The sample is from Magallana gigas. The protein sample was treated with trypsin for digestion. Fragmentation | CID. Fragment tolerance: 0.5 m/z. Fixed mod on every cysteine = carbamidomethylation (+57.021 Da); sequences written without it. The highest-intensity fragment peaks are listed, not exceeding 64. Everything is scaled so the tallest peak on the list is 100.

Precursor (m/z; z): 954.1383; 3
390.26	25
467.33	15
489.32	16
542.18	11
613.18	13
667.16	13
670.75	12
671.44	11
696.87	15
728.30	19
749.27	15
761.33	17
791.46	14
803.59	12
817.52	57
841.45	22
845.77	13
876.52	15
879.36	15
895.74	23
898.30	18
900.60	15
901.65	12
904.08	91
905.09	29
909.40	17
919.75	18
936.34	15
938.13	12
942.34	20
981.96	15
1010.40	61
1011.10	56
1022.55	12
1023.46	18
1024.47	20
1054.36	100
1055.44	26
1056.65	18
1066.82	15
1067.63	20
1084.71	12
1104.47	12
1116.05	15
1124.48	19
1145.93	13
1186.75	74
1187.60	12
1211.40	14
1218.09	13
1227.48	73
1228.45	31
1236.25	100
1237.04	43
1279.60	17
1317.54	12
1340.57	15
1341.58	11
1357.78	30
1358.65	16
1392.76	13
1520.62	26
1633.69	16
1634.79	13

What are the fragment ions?
ion	m/z
y3+	390.26
y4+	489.32
b5+	542.18
b6+	613.18
b13++	696.87
b7+	728.30
y6+	749.27
b14++	761.33
y13++	791.46
b15++	817.52
b8+	841.45
b16++	845.77
b9+	898.30
y15++	904.08
y7+	909.40
b17++	919.75
y16++	981.96
y17++	1010.40
y8+	1023.46
b10+	1054.36
b10+ iso1	1055.44
y19++	1124.48
b21++	1186.75
y21++	1218.09
y10+	1227.48
y10+ iso1	1228.45
b22++	1236.25
b12+	1279.60
y11+	1340.57
y11+ iso1	1341.58
b24++	1357.78
b13+	1392.76
b14+	1520.62
b15+	1633.69
b15+ iso1	1634.79

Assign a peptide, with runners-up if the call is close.
[-17.0265]-QISDDADLGRPQLQIGFNCFLVDQK (very strong)

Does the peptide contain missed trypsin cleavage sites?
None were missed.

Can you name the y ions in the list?
y3, y4, y6, y7, y8, y10, y11, y13, y15, y16, y17, y19 and y21.

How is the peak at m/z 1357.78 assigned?
That peak, m/z 1357.78, is b24++: the first 24 residues (QISDDADLGRPQLQIGFNCFLVDQ), charge 2+.

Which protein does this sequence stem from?
Uncharacterized protein (CGI_10028468, K1S2Y0), residues 94 to 118; the same sequence is also encoded elsewhere (other genes: 1).